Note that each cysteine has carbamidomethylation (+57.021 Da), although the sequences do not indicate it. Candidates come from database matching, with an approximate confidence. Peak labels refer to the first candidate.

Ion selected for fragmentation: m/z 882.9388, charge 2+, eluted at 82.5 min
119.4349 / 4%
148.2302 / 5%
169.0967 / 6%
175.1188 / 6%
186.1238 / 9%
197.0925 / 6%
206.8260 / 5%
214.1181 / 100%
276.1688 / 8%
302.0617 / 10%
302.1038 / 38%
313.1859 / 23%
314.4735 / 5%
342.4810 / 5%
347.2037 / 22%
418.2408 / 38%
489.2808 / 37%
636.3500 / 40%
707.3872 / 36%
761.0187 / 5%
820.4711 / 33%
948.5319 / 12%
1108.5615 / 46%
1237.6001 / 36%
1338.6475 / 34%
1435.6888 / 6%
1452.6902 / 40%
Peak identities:
y(1)	175.1188
a(2)	186.1238
b(2)-NH3	197.0925
b(2)	214.1181
y(2)	276.1688
b(3)	313.1859
y(3)	347.2037
y(4)	418.2408
y(5)	489.2808
y(6)	636.3500
y(7)	707.3872
y(8)	820.4711
y(9)	948.5319
y(10)	1108.5615
y(11)	1237.6001
y(12)	1338.6475
y(13)-NH3	1435.6888
y(13)	1452.6902
Leading candidate: VNVNTECQLAFAAATR
Posterior probability: 99%
Also possible: -
Calculated monoisotopic mass: 1763.8625 Da
Precursor mass error: +0.3 ppm
Share of listed intensity explained: 86%
Bonds covered: 14 of 15
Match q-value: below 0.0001
Source protein: Fructose-1,6-bisphosphate aldolase, class II (BSQ49_08535, A0A3Q8CKL4)
Location: 228-243
Order taken from the database: V1-N2

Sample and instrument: Recorded for this sample: organism: Liquorilactobacillus hordei; strain: TMW 1.1822; material: whole culture cells; treatment: none (single culture); time: 10 hour; medium: water kefir medium. Digestion enzyme: trypsin. Fragment spectra were generated by HCD and measured on Q Exactive HF.